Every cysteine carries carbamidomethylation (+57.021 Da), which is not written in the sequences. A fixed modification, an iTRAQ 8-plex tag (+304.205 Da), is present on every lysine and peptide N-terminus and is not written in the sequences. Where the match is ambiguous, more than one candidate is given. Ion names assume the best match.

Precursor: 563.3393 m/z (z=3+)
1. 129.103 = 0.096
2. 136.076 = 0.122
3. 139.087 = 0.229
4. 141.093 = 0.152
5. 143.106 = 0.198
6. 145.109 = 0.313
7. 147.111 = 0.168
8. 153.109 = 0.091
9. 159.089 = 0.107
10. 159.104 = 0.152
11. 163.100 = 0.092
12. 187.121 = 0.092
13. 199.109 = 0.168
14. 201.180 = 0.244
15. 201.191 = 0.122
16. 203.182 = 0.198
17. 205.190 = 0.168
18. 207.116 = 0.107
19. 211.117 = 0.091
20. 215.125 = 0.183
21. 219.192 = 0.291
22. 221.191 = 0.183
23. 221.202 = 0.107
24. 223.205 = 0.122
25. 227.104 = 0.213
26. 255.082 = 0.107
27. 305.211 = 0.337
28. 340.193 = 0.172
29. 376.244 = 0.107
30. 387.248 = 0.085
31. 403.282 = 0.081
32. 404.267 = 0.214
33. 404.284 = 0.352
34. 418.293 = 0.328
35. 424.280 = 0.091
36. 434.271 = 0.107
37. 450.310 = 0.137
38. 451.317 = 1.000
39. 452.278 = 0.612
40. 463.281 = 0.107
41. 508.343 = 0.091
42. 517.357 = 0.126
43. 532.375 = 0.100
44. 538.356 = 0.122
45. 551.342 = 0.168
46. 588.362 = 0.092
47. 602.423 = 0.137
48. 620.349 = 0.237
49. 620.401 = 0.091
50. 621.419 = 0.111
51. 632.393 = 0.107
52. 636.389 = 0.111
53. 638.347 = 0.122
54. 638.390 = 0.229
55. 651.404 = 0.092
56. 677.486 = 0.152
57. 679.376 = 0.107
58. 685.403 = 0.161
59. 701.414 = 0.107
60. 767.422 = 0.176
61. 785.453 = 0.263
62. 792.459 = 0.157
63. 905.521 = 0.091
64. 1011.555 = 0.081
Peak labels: tag ion = 305.211, a_1 = 424.280, y_1 = 451.317, b_1 = 452.278, b_2 = 551.342, b_3 = 638.390, y_3 = 677.486, b_4 = 785.453, b_6 = 1011.555
Sequences that fit: {"FVSFPEILK": 0.98}
Modifications: only the fixed ones | Molecular formula: C68[13C]14H130N16[15N]2O19 | Calculated mass: 1687.0170 Da | Precursor error: -12.4 ppm | Explained intensity: 26% | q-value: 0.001 | From protein: ETS domain-containing protein (ELK3, A0ABI7Y0X1) | Position in protein: 84-92 | Residues the ladder does not order: P5-E6

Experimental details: Taxonomy: Felis catus. Recorded for this sample: time: 7 days post-infection. Proteolysis was carried out with trypsin. Data acquired on TripleTOF 5600.